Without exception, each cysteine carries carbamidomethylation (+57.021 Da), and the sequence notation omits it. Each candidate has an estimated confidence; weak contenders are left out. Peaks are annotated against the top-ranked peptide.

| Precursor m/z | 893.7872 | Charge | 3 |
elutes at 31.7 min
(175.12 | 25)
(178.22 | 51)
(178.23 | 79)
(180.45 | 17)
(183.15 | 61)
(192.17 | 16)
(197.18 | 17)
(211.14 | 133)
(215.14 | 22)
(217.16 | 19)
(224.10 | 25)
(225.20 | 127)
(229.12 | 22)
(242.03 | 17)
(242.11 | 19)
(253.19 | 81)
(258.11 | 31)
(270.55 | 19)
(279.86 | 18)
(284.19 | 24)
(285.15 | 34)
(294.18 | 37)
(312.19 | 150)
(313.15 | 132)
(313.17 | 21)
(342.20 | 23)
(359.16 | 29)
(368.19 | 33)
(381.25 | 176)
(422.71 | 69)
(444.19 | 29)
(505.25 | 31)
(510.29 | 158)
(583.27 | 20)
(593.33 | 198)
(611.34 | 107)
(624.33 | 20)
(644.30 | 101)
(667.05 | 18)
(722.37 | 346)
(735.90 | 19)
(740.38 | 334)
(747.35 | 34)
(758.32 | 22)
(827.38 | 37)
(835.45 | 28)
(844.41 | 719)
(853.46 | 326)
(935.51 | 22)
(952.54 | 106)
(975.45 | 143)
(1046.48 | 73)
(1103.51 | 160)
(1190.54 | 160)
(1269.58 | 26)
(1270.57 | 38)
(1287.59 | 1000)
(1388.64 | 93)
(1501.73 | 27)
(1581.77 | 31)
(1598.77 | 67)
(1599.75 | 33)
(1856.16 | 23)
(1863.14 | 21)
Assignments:
175.12,y1
183.15,int PL-28
211.14,int PL
215.14,int LT
224.10,int PSG-18
225.20,a2
229.12,int VE
242.11,int PSG
253.19,b2
258.11,int QE
294.18,int PLT-18
312.19,int PLT
313.15,int PSGA
342.20,int ELV
359.16,int QET
381.25,b3
422.71,y7^2
444.19,int PSGAM
505.25,y4
510.29,b4
593.33,b5-18
611.34,b5
644.30,y12^2
722.37,b6-18
740.38,b6
747.35,y6
827.38,y7-17
835.45,b7-18
844.41,y7
853.46,b7
935.51,b8-17
952.54,b8
975.45,y8
1046.48,y9
1103.51,y10
1190.54,y11
1269.58,y12-18
1270.57,y12-17
1287.59,y12
1388.64,y13
1501.73,y14
1581.77,y15-17
1598.77,y15
Assignment: (+26.02)-LLQETELVEPLTPSGAMPNQAQMR, probable, 90%
Modified residues: an acetaldehyde adduct on the N-terminus | Precursor mass error: -0.4 ppm | Bond coverage: 19 of 23 | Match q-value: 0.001 | From protein: Receptor tyrosine-protein kinase erbB-2 (ERBB2, P04626) | Position in protein: 690-713 | Neutral mass: 2678.340 Da | Order taken from the database: L1-L2, N19-Q20, A21-M23

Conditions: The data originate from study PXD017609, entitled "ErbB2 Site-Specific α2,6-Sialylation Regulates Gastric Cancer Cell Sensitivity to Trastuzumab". The sample comes from Homo sapiens. Proteolytic enzyme: trypsin. Peptides were fragmented with HCD and the spectra were recorded on Orbitrap Fusion.